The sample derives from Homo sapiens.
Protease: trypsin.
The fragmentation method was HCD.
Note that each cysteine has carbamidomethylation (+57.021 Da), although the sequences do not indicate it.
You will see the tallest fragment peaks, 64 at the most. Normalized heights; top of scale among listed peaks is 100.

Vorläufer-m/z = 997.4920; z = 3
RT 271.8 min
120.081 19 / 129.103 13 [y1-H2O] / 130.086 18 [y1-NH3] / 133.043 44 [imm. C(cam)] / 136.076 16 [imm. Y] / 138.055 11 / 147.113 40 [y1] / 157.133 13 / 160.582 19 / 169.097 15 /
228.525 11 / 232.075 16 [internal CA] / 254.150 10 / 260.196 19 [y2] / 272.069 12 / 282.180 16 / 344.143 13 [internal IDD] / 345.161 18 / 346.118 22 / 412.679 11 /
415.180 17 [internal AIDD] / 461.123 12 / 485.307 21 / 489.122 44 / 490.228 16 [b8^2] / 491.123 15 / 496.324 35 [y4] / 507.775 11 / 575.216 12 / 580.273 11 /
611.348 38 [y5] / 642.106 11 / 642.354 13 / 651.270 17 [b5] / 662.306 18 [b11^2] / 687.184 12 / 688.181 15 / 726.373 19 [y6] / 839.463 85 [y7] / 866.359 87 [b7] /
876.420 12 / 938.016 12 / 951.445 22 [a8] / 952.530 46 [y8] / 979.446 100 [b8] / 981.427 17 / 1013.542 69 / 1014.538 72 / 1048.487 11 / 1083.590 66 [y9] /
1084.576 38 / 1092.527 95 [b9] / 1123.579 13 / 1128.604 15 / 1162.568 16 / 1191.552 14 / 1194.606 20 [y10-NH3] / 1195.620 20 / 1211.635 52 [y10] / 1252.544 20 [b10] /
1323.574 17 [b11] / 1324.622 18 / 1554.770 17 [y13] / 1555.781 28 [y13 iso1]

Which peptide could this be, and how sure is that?
- YRDTDTNILCAIDDIQMLLDDHVIK - 0.99

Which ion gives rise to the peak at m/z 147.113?
You are looking at y1 at m/z 147.113, which corresponds to the last residue (K), charge 1+.